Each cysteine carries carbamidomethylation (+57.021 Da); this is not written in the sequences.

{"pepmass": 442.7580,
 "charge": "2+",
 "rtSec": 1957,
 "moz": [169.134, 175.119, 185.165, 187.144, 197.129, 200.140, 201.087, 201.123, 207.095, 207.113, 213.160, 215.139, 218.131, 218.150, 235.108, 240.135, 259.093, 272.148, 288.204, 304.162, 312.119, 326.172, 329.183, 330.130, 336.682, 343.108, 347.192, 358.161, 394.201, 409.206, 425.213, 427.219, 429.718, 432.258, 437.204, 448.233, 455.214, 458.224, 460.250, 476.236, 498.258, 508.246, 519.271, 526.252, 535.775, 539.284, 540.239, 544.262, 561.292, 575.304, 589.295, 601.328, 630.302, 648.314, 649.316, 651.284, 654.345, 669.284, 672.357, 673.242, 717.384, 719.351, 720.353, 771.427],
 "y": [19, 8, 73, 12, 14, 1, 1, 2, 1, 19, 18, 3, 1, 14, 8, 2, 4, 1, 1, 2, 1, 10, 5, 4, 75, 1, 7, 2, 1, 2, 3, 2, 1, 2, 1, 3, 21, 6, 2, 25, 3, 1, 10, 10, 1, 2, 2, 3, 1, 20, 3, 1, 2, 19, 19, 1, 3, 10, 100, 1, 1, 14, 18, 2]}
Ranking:
1) IVPVEEAK | very strong, 99%
Formula: C40H69N9O13
Theoretical neutral mass: 883.5015 Da
Precursor error: -0.0 ppm
Bonds covered: 6 of 7
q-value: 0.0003
Residues whose order the peaks leave open: A7-K8
Annotation: 169.134 [internal VP-CO], 185.165 [a2], 197.129 [internal VP], 200.140 [y2-H2O], 201.087 [internal EA], 201.123 [y2-NH3], 213.160 [b2], 218.150 [y2], 259.093 [internal EE], 312.119 [internal EEA-H2O], 326.172 [internal PVE], 329.183 [y3-H2O], 330.130 [internal EEA], 336.682 [y6++], 347.192 [y3], 358.161 [internal VEE], 455.214 [internal PVEE], 458.224 [y4-H2O], 476.236 [y4], 526.252 [internal PVEEA], 575.304 [y5], 654.345 [y6-H2O], 672.357 [y6], 771.427 [y7]

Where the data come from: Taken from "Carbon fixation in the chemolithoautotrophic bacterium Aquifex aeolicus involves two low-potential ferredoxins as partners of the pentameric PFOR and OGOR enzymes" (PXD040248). Sample from Aquifex aeolicus. The sample was digested using trypsin. Acquisition: HCD on Q Exactive.